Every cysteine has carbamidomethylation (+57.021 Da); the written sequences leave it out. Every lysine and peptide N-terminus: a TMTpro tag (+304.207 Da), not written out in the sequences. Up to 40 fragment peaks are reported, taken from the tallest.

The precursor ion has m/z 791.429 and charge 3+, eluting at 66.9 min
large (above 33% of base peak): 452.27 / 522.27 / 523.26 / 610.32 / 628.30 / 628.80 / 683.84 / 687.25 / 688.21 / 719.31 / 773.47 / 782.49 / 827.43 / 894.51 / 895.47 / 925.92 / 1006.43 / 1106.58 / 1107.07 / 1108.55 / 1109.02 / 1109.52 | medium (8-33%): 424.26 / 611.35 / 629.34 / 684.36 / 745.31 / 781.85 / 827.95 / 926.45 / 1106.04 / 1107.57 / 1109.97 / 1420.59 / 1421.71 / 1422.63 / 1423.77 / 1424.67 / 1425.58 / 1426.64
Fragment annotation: y4 (522.27); y9 (1006.43); y12^2 +TNK (827.43); b4 (719.31); b7^2 +TNK (683.84); b12^2 (925.92)
Candidates:
  EIGDTNKPGNTDFSIR 60%
Measured neutral mass: 2371.265 Da

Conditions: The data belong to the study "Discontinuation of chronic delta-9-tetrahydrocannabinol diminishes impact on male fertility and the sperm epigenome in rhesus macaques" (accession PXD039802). The sample originates from Macaca mulatta. Adult male rhesus macaques consumed daily THC edibles with stepwise dose increases, then stopped THC; each animal served as its own control. Seminal fluid was sampled before THC, at moderate and heavy THC doses, and after discontinuation, and compared by TMT quantitative proteomics. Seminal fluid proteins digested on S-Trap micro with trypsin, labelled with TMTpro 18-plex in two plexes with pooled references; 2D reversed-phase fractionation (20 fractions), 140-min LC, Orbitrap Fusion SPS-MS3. Sample details: run type: fraction series; material: seminal fluid; mixed conditions: pre-THC, moderate THC, heavy THC and post-discontinuation samples plus pooled reference. The proteins were cleaved with trypsin. Instrument used: Orbitrap Fusion. Fragment masses are of low resolution, good to about 0.5 m/z.